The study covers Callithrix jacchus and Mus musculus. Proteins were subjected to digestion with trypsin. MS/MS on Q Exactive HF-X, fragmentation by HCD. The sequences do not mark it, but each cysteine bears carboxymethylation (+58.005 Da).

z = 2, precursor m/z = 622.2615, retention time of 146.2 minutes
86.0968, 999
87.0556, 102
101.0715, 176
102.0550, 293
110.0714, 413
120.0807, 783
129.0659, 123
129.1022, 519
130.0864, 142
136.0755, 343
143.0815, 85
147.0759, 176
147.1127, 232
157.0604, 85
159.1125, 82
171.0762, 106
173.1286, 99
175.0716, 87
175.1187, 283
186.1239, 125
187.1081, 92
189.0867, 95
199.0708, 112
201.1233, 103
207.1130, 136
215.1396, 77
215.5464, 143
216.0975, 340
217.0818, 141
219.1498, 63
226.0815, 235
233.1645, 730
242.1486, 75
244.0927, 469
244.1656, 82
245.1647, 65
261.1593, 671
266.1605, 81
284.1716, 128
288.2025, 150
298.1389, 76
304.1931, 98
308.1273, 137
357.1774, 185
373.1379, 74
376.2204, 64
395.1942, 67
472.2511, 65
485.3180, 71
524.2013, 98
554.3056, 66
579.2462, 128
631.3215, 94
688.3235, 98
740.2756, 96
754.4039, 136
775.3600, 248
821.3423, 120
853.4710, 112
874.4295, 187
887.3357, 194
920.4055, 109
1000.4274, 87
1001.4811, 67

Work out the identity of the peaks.
86.10 = imm. L/I; 87.06 = a1; 102.06 = imm. E; 120.08 = imm. F; 129.10 = y1-H2O; 130.09 = y1-NH3; 147.11 = y1; 216.10 = a2; 226.08 = b2-H2O; 244.09 = b2; 308.13 = y2; 357.18 = b3; 524.20 = y4; 740.28 = y6; 887.34 = y7; 1000.43 = y8

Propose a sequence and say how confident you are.
1) NELFTDSECK (99%)

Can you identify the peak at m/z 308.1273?
m/z 308.1273 is assigned as y2, that is, the last 2 residues (CK), charge 1+.

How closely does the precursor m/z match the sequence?
Computed m/z 622.2610, giving +0.8 ppm error.